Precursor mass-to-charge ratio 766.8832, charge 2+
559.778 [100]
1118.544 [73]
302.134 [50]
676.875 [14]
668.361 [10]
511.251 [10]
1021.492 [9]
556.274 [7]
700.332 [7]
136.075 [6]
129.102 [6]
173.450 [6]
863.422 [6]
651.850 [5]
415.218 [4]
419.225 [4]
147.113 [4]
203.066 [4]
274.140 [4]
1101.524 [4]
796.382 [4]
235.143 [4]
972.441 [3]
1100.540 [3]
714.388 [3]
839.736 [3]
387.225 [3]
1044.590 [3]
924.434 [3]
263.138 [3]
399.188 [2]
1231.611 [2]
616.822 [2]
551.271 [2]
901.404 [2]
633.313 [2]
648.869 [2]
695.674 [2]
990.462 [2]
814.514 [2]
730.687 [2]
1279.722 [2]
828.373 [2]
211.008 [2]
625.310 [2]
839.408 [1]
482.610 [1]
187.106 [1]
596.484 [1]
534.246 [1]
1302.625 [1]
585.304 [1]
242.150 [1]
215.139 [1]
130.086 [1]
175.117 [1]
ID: SDVIPPQYVDSNAK (99%)
PTMs: none
Intensity explained: 77%
Bond coverage: 10 of 13
Protein match: Putative glucose-1-phosphate adenylyltransferase (CLOSTASPAR_00764, C0CUS2)
Organism: [Clostridium] asparagiforme
Residues whose order the peaks leave open: S1-D2, S11-A13
Marked peaks: y1 +K (147.11); y4 +SNA (419.23); y5 +D (534.25); y6 +V (633.31); y7 +Y (796.38); y8 +Q (924.43); y9 +P (1021.49); y9²⁺ (511.25); y10 +P (1118.54); y10²⁺ (559.78); y11 +I (1231.61); b2 +SD (203.07); b3 +V (302.13); b4 +I (415.22); y1-H2O (129.10); y1-NH3 (130.09); y10-H2O (1100.54); y10-NH3 (1101.52); y10-NH3²⁺ (551.27); a3 (274.14); a4 (387.23); int(YV-CO) (235.14); int(YV) (263.14); int(PPQYV) (585.30); int(PPQYVD) (700.33); Y immonium (136.08)

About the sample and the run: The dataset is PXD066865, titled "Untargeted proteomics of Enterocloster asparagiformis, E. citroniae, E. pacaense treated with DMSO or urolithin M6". Sample conditions: material: cell lysate; treatment: vehicle (DMSO); time: 4 h. Protease used: trypsin. Measured on Orbitrap Fusion.